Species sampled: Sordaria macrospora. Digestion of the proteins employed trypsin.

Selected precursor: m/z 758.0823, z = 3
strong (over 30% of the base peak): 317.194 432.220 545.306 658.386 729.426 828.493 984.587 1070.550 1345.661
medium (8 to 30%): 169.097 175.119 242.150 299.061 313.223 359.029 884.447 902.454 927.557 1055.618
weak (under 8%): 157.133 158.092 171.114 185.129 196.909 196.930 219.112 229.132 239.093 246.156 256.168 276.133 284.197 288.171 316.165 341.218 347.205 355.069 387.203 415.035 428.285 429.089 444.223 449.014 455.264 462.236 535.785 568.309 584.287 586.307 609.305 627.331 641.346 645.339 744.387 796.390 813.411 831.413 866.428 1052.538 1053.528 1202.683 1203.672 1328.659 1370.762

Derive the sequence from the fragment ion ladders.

At charge 3+, a precursor m/z of 758.0823 gives a neutral mass of 2271.225 Da.

y ladder from the C-terminus, baseline water + proton = 19.018:
y1 175.119: +156.101 = R
y2 246.156: +71.037 = A
y3 317.194: +71.038 = A
y4 432.220: +115.026 = a gap consistent with D
y5 545.306: +113.086 = L/I
y6 658.386: +113.080 = L/I
y7 729.426: +71.040 = A
y8 828.493: +99.067 = V
y9 927.557: +99.064 = V
y10 984.587: +57.030 = G
y11 1055.618: +71.031 = A
y12 1202.683: +147.065 = F
y14 1370.762: +168.079 = a gap consistent with A + P
The whole peptide (MH+) lies 901.47 above the last y ion, matching an open gap

b series, N-terminal end first, starting from the mass of a proton (1.007):
b2 185.129: +184.122 = a gap consistent with A + L/I
b3 242.150: +57.021 = G
b4 341.218: +99.068 = V
b 744.387: +403.169 = an open gap
b 831.413: +87.026 = S
b 902.454: +71.041 = A
b 1070.550: +168.096 = a gap consistent with A + P
b 1345.661: +275.111 = a gap consistent with F + Q, or K + M(+15.99), or M(+15.99) + Q

Reading, N- to C-terminus: <gap 184.122>GV<gap 403.169>SA<gap 168.096>FAGVVALL<gap 115.026>AAR (unresolved stretches are given as masses). Any L could be I.

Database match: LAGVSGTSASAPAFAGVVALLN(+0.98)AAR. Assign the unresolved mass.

184.122 = LA (calculated 184.121)
403.169 = SGTSA (calculated 403.170)
168.096 = PA (calculated 168.090)
115.026 = N(+0.98) (calculated 115.027)
Its calculated mass is 2271.222 Da, and the precursor gives 2271.225.

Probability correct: 99%
Peak assignments: y1 175.119, y2 246.156, y3 317.194, y4 432.220, y5 545.306, y6 658.386, y7 729.426, y8 828.493, y9 927.557, y10 984.587, y11 1055.618, y12 1202.683, y14 1370.762, b2 185.129, b3 242.150, b4 341.218, b9 744.387, b10 831.413, b11 902.454, b13 1070.550, b16 1345.661, y1-17 158.092, y2-17 229.132, b7-18 568.309, b10-18 813.411, b11-18 884.447, b13-18 1052.538, a2 157.133, a4 313.223, int. AP 169.097, int. VA 171.114, int. AF 219.112, int. FAG 276.133, int. VAL 284.197, int. PAF 316.165, int. APAF 387.203, int. PAFAG 444.223